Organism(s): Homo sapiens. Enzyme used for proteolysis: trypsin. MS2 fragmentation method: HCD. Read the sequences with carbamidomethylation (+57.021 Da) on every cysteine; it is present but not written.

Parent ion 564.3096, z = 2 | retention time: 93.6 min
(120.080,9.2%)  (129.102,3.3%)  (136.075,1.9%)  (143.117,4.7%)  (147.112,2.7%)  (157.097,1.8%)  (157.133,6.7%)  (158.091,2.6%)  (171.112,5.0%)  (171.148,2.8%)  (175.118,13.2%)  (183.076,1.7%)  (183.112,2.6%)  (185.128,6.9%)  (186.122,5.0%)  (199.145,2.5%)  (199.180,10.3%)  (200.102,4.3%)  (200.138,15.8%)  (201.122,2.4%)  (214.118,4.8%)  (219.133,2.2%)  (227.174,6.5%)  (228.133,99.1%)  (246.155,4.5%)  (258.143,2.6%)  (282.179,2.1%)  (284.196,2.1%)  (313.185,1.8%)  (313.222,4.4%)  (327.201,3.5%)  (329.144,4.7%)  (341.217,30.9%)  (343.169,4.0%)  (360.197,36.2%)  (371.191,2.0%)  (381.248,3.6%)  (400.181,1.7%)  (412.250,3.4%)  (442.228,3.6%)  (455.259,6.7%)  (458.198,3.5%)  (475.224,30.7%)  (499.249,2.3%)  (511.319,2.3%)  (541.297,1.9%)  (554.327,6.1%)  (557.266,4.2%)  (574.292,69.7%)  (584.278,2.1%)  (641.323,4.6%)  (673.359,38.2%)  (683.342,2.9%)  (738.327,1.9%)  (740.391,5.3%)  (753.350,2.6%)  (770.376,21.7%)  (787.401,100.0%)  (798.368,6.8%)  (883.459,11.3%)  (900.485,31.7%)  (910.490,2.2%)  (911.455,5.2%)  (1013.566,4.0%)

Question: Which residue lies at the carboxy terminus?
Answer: Residue: arginine (R).

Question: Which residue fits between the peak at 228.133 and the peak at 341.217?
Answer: The observed gap, 113.084, agrees with the residue mass of leucine or isoleucine (L/I), 113.084.

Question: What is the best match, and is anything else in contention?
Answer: {"(+43.01)-ALLNVVDNAR": 0.99}

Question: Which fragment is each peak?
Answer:
y7+	787.401
b2+	228.133
y5+	574.292
y6+	673.359
y3+	360.197
y8+	900.485
b3+	341.217
y4+	475.224
y7-NH3+	770.376
a2+	200.138
y1+	175.118
y8-NH3+	883.459
internal LL-CO	199.180
b4+	455.259
internal LL	227.174
b5+	554.327
internal NV-CO	186.122
internal NV	214.118
internal VDN	329.144
y2+	246.155
a3+	313.222
y5-NH3+	557.266
y9+	1013.566
y3-NH3+	343.169
y8-NH3++	442.228
y4-NH3+	458.198
internal LNV	327.201
internal VV-CO	171.148
y1-NH3+	158.091
internal VV	199.145
internal NVV	313.185
internal VDNA	400.181

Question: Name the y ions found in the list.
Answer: y1, y2, y3, y4, y5, y6, y7, y8 and y9.

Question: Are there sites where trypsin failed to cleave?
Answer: It has none.

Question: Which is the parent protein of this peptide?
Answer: 5'-3' exonuclease PLD3 (PLD3, Q8IV08), residues 310 to 319.

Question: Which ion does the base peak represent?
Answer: The annotation at m/z 787.401 is y7+, which stands for the last 7 residues (NVVDNAR), charge 1+.